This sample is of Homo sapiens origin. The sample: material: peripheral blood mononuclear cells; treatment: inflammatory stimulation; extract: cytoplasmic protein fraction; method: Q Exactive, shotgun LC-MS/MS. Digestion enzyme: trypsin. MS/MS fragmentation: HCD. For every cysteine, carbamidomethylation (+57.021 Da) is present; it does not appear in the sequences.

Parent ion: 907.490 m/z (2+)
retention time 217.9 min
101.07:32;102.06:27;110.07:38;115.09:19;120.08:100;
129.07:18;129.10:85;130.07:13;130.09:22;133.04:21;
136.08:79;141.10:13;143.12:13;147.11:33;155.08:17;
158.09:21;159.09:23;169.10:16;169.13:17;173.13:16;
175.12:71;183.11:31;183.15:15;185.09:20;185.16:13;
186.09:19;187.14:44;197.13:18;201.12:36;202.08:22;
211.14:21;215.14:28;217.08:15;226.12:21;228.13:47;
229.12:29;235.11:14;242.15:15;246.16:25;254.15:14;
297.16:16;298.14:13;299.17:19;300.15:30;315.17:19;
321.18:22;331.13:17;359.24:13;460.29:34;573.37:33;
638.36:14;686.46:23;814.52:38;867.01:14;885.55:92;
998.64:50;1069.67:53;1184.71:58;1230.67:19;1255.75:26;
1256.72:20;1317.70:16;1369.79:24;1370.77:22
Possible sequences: {"INSEN(+0.98)ADALAQLLTLAR": "85%", "INSENADALAQLLTLAR via the M+1 peak": "15%"}
Modified residues: deamidation on N5; Calculated monoisotopic mass: 1812.9581 Da; Explained intensity: 40%; Cleavages seen: 14 of 16; Protein: E3 ubiquitin-protein ligase UBR1 (UBR1, Q8IWV7); Position in protein: 1218-1234; Species: Homo sapiens; Measured neutral mass: 1812.965 Da; Residues whose order the peaks leave open: I1-N2, N5-A6
Fragment assignments under the best match: Q immonium (101.07), E immonium (102.06), y1-NH3 (158.09), y1 (175.12), b2 (228.13), y2 (246.16), b3-H2O (297.16), b3-NH3 (298.14), int DAL (300.15), b3 (315.17), int NSE (331.13), y3 (359.24), y4 (460.29), y5 (573.37), y6 (686.46), y7 (814.52), y8 (885.55), y9 (998.64), y10 (1069.67), y11 (1184.71), y13 (1370.77)